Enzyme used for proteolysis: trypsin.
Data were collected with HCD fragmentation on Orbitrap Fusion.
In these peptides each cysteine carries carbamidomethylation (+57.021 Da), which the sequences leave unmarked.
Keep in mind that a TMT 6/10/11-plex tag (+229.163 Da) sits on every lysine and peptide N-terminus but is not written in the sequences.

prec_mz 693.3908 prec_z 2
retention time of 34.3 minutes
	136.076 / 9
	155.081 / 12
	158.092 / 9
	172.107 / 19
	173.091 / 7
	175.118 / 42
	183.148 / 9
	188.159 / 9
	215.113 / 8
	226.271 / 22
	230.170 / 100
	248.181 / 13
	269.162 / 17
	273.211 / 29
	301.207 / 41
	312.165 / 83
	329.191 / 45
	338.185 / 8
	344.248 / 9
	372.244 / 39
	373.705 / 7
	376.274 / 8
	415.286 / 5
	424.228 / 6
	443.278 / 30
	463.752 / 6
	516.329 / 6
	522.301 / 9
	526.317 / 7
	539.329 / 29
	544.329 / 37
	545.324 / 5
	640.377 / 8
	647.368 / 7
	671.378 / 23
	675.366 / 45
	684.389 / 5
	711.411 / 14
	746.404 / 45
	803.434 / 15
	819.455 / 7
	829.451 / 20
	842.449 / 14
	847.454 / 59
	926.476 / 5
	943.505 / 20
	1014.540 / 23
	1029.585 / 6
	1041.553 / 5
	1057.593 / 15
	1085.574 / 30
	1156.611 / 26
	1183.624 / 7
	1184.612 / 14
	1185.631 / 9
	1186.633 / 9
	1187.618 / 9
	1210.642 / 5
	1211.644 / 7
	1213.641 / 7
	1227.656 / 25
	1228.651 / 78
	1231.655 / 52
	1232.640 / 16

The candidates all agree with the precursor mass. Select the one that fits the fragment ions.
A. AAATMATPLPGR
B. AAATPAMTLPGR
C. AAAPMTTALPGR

A - AAATMATPLPGR. Matched fragment ions of the b and y series: 17 for A, 12 for B and 11 for C.

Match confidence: almost certain, 99%
Ions assigned: {"175.118": "y1", "329.191": "y3", "539.329": "y5", "640.377": "y6", "711.411": "y7", "842.449": "y8", "943.505": "y9", "1014.540": "y10", "1085.574": "y11", "301.207": "b1", "372.244": "b2", "443.278": "b3", "544.329": "b4", "675.366": "b5", "746.404": "b6", "847.454": "b7", "1057.593": "b9", "158.092": "y1-NH3", "215.113": "y2-NH3", "312.165": "y3-NH3", "522.301": "y5-NH3", "926.476": "y9-NH3", "526.317": "b4-H2O", "829.451": "b7-H2O", "273.211": "a1", "344.248": "a2", "415.286": "a3", "516.329": "a4", "819.455": "a7", "684.389": "precursor-H2O(2+)", "155.081": "int PG", "173.091": "int AT", "230.170": "cleaved tag"}